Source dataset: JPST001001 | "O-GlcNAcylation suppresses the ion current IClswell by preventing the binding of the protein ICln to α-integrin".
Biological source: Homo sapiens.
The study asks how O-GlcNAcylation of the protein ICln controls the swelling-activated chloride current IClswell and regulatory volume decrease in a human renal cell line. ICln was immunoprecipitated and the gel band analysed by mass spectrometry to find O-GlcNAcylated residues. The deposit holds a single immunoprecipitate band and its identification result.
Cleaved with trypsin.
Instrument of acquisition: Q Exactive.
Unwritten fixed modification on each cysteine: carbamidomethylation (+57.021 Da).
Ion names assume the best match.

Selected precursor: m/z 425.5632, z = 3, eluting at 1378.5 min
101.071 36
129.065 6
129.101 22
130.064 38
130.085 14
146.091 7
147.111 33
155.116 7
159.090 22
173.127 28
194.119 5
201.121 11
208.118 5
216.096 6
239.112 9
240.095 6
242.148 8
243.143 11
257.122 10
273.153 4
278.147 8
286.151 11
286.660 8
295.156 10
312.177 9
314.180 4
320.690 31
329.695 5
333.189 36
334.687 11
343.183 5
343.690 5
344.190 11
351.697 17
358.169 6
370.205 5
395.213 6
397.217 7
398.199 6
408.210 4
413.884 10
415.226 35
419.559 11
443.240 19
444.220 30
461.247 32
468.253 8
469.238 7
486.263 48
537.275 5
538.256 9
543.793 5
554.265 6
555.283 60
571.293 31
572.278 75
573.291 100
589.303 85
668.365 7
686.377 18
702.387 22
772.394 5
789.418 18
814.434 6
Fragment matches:
* 147.11 = y1
* 333.19 = y2
* 461.25 = y3
* 589.30 = y4
* 295.16 = y4^2
* 702.39 = y5
* 351.70 = y5^2
* 789.42 = y6
* 395.21 = y6^2
* 243.14 = b2
* 344.19 = b3
* 415.23 = b4
* 208.12 = b4^2
* 486.26 = b5
* 573.29 = b6
* 686.38 = b7
* 343.69 = b7^2
* 814.43 = b8
* 129.10 = y1-H2O
* 130.09 = y1-NH3
* 444.22 = y3-NH3
* 571.29 = y4-H2O
* 572.28 = y4-NH3
* 343.18 = y5-NH3^2
* 772.39 = y6-NH3
* 397.22 = b4-H2O
* 398.20 = b4-NH3
* 468.25 = b5-H2O
* 469.24 = b5-NH3
* 555.28 = b6-H2O
* 278.15 = b6-H2O^2
* 668.37 = b7-H2O
* 334.69 = b7-H2O^2
* 419.56 = parent-H2O^3
* 173.13 = SL-CO internal
* 201.12 = SL internal
* 216.10 = NT internal
* 242.15 = LQ internal
* 257.12 = QQ internal
* 358.17 = NTAA internal
* 370.21 = LQQ internal
* 101.07 = imm. Q
* 159.09 = imm. W
Match: KNTAASLQQWK (0.99)
Mods: none
Chemical formula: C56H91N17O17
Calculated mass: 1273.6779 Da
Error: -7.9 ppm
Bonds covered: 9 of 10
Species: Homo sapiens